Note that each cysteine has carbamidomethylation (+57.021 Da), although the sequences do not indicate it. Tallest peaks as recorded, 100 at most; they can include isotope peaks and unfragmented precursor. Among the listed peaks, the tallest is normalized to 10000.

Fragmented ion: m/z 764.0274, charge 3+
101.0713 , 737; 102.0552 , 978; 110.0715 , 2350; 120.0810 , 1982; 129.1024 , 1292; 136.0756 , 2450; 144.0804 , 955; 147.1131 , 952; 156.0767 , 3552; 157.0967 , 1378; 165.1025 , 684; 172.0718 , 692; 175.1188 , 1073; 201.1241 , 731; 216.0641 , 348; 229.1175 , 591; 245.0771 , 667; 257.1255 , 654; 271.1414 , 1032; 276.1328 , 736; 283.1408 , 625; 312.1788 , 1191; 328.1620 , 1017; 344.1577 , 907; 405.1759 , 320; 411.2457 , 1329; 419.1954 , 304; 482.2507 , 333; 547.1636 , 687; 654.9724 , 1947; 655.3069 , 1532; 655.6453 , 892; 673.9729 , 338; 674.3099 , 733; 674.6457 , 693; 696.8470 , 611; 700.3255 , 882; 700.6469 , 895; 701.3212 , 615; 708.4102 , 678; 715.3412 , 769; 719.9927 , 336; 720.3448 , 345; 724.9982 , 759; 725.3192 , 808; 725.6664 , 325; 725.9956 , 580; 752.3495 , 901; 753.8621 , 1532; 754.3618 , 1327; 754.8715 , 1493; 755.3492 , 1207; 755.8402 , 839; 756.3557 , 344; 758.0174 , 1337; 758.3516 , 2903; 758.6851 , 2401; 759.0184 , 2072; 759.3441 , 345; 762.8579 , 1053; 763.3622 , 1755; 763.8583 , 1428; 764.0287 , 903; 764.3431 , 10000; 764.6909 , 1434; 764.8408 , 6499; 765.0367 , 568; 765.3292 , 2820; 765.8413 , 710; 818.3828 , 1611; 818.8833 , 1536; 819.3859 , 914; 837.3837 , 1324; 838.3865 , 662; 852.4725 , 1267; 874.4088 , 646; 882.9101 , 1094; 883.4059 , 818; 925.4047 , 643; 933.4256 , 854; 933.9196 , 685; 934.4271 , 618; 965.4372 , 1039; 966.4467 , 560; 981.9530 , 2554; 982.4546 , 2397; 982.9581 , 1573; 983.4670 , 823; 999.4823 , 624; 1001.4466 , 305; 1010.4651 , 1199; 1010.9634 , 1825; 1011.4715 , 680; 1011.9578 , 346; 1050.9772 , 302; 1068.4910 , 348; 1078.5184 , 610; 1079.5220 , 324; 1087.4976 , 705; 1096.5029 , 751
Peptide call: VGNGPTEEDAEIIQHDQLSTH (firm)
Theoretical neutral mass: 2289.0509 Da
Matched intensity: 46%
Peak labels:
mz,ion
156.0767,y1+ +H
257.1255,y2+ +T
344.1577,y3+ +S
700.3255,y6+ +DQL
837.3837,y7+ +H
419.1954,y7++
965.4372,y8+ +Q
1078.5184,y9+ +I
753.8621,y13++
818.3828,y14++ +E
882.9101,y15++ +E
933.4256,y16++ +T
981.9530,y17++ +P
1010.4651,y18++ +G
157.0967,b2+ +VG
271.1414,b3+ +N
328.1620,b4+ +G
1001.4466,y18-H2O++
1087.4976,y20-NH3++
129.1024,a2+
758.0174,prec-H2O+++
758.3516,prec-NH3+++
764.0287,prec+++
172.0718,int GN
201.1241,int LS
245.0771,int ED
101.0713,Q immonium
102.0552,E immonium
110.0715,H immonium
754.3618,y13++ 13C
758.6851,prec-NH3+++ 13C
759.0184,prec-NH3+++ 13C2
818.8833,y14++ 13C
819.3859,y14++ 13C2
838.3865,y7+ 13C
883.4059,y15++ 13C
933.9196,y16++ 13C
934.4271,y16++ 13C2
966.4467,y8+ 13C
982.4546,y17++ 13C
982.9581,y17++ 13C2
983.4670,y17++ 13C3
1010.9634,y18++ 13C
1011.4715,y18++ 13C2
1079.5220,y9+ 13C

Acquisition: The material is from Homo sapiens. The sample: material: prostate tissue (FFPE); method: Super-SILAC spike-in, Q Exactive; extract: whole cell protein extract, FASP, SAX fractionated. Fragmentation mode: HCD.